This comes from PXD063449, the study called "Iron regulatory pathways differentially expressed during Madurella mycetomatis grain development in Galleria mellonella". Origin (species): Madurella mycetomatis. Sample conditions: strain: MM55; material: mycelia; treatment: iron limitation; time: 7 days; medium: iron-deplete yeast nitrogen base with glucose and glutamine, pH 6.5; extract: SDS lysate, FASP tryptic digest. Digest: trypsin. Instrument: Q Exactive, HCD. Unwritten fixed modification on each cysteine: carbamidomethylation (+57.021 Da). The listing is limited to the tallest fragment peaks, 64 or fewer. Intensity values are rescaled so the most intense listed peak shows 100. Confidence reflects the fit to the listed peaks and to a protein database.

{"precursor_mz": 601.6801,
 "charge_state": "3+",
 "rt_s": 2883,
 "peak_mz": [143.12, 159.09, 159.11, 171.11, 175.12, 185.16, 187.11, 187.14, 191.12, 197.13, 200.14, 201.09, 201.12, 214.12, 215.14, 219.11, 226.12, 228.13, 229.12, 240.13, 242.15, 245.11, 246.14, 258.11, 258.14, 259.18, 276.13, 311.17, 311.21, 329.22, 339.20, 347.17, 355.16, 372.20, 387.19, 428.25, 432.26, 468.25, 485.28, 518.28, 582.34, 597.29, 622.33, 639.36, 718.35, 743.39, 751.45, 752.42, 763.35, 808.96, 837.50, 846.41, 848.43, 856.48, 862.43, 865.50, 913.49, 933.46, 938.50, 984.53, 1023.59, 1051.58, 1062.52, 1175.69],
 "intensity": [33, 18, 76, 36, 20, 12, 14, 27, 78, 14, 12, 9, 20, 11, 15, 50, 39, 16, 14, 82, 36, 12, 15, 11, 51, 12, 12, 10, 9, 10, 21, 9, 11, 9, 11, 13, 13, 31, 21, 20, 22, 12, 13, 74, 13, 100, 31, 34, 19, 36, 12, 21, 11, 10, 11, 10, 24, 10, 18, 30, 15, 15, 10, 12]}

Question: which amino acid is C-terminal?
It is arginine (R).

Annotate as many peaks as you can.
175.12 → y1
485.28 → y5
582.34 → y6
639.36 → y7
1175.69 → y12
751.45 → y15^2
808.96 → y16^2
187.11 → b2
938.50 → b9
1051.58 → b10
622.33 → y7-17
159.11 → a2
1023.59 → a10
214.12 → internal-AAA
240.13 → internal-PAA
311.17 → internal-PVN

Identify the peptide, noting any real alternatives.
SVN[Deamidated]GLRPVNLIGPPAAAR
Estimated confidence: confident
Other candidates: n/a

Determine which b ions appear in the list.
b2, b9 and b10.

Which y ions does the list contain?
y1, y5, y6, y7, y12, y15 and y16.

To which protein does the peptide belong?
Far upstream element-binding protein 2 (MMYC01_201497, A0A175WEF1), residues 352 to 369.

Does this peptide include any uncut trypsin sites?
No site was missed.